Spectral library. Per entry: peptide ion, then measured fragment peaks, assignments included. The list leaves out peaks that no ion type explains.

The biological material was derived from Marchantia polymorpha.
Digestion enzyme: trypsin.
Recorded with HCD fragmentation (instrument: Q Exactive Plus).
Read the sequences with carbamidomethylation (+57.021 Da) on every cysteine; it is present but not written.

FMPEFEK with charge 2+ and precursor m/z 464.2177
BEGIN PEAKS
1. peak 102.055 I=9 [Imm-E]
2. peak 120.081 I=47 [Imm-F]
3. peak 129.102 I=27 [y1-H2O+]
4. peak 130.086 I=11 [y1-NH3+]
5. peak 147.113 I=23 [y1+]
6. peak 251.121 I=83 [a2+]
7. peak 258.145 I=5 [y2-H2O+]
8. peak 276.155 I=7 [y2+]
9. peak 279.116 I=6 [b2+]
10. peak 325.162 I=27 [y5++]
11. peak 374.170 I=16 [internal-PEF]
12. peak 423.224 I=31 [y3+]
13. peak 503.213 I=15 [internal-PEFE]
14. peak 534.255 I=5 [y4-H2O+]
15. peak 552.266 I=10 [y4+]
16. peak 649.319 I=100 [y5+]
17. peak 780.361 I=5 [y6+]
END PEAKS
Estimated confidence: 99%

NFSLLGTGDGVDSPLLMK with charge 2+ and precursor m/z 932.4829
BEGIN PEAKS
1. peak 120.081 I=27 [Imm-F]
2. peak 129.102 I=14 [y1-H2O+]
3. peak 130.086 I=9 [y1-NH3+]
4. peak 147.113 I=21 [y1+]
5. peak 171.112 I=6 [internal-LG]
6. peak 173.128 I=10 [internal-SL-CO]
7. peak 201.123 I=15 [internal-SL]
8. peak 211.144 I=6 [internal-PL]
9. peak 234.123 I=43 [a2+]
10. peak 245.091 I=7 [b2-NH3+]
11. peak 262.118 I=83 [b2+]
12. peak 278.152 I=19 [y2+]
13. peak 331.139 I=100 [b3-H2O+]
14. peak 349.150 I=31 [b3+]
15. peak 391.237 I=10 [y3+]
16. peak 444.223 I=65 [b4-H2O+]
17. peak 462.233 I=16 [b4+]
18. peak 575.315 I=9 [b5+]
19. peak 601.373 I=32 [y5+]
20. peak 688.405 I=33 [y6+]
21. peak 716.360 I=6 [b7-NH3+]
22. peak 803.433 I=23 [y7+]
23. peak 959.521 I=28 [y9+]
24. peak 1074.557 I=13 [y10+]
25. peak 1131.568 I=39 [y11+]
26. peak 1232.622 I=25 [y12+]
27. peak 1271.615 I=16 [y13-H2O+]
28. peak 1289.638 I=99 [y13+]
29. peak 1402.720 I=38 [y14+]
END PEAKS
Estimated confidence: 99%

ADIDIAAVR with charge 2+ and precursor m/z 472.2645
BEGIN PEAKS
1. peak 143.118 I=38 [internal-AV-CO]
2. peak 157.108 I=2 [y1-H2O+]
3. peak 157.133 I=8 [internal-IA-CO]
4. peak 158.092 I=2 [y1-NH3+]
5. peak 159.076 I=18 [a2+]
6. peak 171.113 I=24 [internal-AV]
7. peak 175.119 I=26 [y1+]
8. peak 185.129 I=4 [internal-IA]
9. peak 187.071 I=24 [b2+]
10. peak 201.123 I=20 [internal-DI-CO]
11. peak 229.118 I=20 [internal-DI]
12. peak 242.150 I=11 [internal-AAV]
13. peak 257.160 I=5 [y2-NH3+]
14. peak 265.177 I=2 [y5++]
15. peak 272.160 I=2 [a3+]
16. peak 274.187 I=3 [y2+]
17. peak 282.143 I=2 [b3-H2O+]
18. peak 300.155 I=12 [b3+]
19. peak 328.198 I=2 [y3-NH3+]
20. peak 344.145 I=7 [internal-DID]
21. peak 345.224 I=15 [y3+]
22. peak 371.192 I=6 [internal-DIAA]
23. peak 379.232 I=1 [y7++]
24. peak 397.172 I=3 [b4-H2O+]
25. peak 399.234 I=3 [y4-NH3+]
26. peak 415.182 I=15 [b4+]
27. peak 416.261 I=62 [y4+]
28. peak 529.345 I=56 [y5+]
29. peak 626.361 I=1 [y6-H2O+]
30. peak 627.347 I=2 [y6-NH3+]
31. peak 644.372 I=100 [y6+]
32. peak 757.456 I=25 [y7+]
33. peak 872.485 I=9 [y8+]
END PEAKS
Estimated confidence: 99%

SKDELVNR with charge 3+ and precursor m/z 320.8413
BEGIN PEAKS
1. peak 102.055 I=4 [Imm-E]
2. peak 112.087 I=7 [Imm-R-NH3]
3. peak 158.092 I=10 [y1-NH3+]
4. peak 175.118 I=64 [y1+]
5. peak 216.134 I=14 [b2+]
6. peak 217.082 I=5 [internal-DE-CO]
7. peak 245.077 I=9 [internal-DE]
8. peak 272.135 I=36 [y2-NH3+]
9. peak 289.161 I=100 [y2+]
10. peak 313.149 I=8 [b3-H2O+]
11. peak 331.161 I=12 [b3+]
12. peak 371.204 I=6 [y3-NH3+]
13. peak 388.229 I=84 [y3+]
14. peak 442.192 I=10 [b4-H2O+]
15. peak 460.202 I=25 [b4+]
16. peak 501.311 I=4 [y4+]
17. peak 545.290 I=5 [a5+]
18. peak 555.277 I=6 [b5-H2O+]
19. peak 573.287 I=9 [b5+]
END PEAKS
Estimated confidence: 99%